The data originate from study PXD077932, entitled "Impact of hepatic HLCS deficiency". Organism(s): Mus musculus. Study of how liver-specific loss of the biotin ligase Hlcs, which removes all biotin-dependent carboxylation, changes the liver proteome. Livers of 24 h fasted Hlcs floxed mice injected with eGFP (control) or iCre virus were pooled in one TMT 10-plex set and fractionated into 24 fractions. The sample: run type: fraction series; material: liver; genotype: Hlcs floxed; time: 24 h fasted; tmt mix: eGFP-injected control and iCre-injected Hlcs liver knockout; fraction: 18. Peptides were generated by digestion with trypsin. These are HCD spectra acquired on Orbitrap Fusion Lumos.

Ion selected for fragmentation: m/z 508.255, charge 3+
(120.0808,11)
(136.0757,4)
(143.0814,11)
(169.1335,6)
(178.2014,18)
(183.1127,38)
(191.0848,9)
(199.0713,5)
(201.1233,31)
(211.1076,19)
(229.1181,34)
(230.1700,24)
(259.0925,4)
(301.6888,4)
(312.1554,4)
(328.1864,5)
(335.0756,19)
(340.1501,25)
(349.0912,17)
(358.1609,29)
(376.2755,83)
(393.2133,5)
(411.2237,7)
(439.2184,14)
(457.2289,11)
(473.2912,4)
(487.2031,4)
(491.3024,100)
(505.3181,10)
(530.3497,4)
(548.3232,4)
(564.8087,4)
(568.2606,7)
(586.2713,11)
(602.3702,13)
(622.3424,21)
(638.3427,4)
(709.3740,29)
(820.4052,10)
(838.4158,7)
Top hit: EVEVEVESMDK(tmt)
Confidence: 99%
Alternatives: n/a
Mods: a TMT 6/10/11-plex tag on K11 | Chemical formula: C61[13C]4H108N13[15N]O25S | Explained intensity: 70% | Bonds covered: 9 of 10 | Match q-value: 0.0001 | Source protein: Staphylococcal nuclease domain-containing protein 1 (Snd1, Q78PY7) | Residues: 593-603 | Organism: Mus musculus | Stretches of unproven order: E1-V2
Fragment assignments: a2 201.1233 | b2-H2O 211.1076 | b2 229.1181 | whole tag 230.1700 | internal-VEV 328.1864 | b3-H2O 340.1501 | b3 358.1609 | y1 376.2755 | b4-H2O 439.2184 | b4 457.2289 | y2-H2O 473.2912 | y2 491.3024 | b5-H2O 568.2606 | b5 586.2713 | y3 622.3424 | y4 709.3740 | y5-H2O 820.4052 | y5 838.4158